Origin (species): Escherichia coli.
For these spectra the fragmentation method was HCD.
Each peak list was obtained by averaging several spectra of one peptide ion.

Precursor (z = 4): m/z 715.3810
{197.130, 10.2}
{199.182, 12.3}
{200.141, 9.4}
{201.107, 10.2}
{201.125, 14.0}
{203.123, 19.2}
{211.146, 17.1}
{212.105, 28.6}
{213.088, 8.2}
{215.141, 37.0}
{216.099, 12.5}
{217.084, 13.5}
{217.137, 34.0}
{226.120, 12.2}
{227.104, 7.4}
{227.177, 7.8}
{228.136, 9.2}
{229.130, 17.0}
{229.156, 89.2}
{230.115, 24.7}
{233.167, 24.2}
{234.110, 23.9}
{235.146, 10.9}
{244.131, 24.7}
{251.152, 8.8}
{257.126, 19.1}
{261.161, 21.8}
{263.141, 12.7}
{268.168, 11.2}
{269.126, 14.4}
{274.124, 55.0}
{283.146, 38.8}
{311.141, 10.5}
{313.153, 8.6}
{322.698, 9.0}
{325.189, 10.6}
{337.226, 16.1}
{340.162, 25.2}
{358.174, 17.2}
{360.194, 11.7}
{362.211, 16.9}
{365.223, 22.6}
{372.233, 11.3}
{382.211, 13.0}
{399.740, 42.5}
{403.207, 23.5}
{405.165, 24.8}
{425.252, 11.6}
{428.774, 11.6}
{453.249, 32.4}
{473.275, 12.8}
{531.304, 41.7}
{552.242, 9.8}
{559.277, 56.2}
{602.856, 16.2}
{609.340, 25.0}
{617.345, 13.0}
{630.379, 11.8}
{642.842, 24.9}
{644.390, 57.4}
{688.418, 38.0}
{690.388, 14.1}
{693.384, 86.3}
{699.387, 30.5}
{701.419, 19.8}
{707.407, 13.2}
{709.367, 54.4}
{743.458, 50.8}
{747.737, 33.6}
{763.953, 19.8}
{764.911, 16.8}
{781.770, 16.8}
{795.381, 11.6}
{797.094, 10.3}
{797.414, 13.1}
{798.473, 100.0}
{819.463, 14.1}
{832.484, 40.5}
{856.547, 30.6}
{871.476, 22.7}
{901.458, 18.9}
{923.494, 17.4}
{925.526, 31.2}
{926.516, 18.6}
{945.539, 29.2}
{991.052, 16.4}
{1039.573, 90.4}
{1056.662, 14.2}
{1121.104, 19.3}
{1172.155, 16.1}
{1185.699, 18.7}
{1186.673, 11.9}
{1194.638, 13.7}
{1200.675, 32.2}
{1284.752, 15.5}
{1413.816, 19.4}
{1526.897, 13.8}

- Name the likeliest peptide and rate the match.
  GGAATLFYPMWHLEVESLLVLKNNR
Certainty: 99%
Competing matches: none close

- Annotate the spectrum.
  - 226.120: internal-AAT-H2O
- 229.130: a4
- 244.131: internal-AAT
- 257.126: b4
- 322.698: y5++
- 340.162: b5-H2O
- 358.174: b5
- 362.211: internal-TLF
- 372.233: y6++
- 403.207: y3
- 428.774: y7++
- 453.249: b6-H2O
- 531.304: y4
- 552.242: internal-PMWH
- 644.390: y5
- 693.384: y17+++
- 707.407: y12++
- 743.458: y6
- 747.737: y18+++
- 763.953: y13++
- 832.484: y14++
- 856.547: y7
- 925.526: y15++
- 991.052: y16++
- 1039.573: y17++
- 1056.662: y9
- 1121.104: y18++
- 1185.699: y10
- 1194.638: y19++
- 1413.816: y12
- 1526.897: y13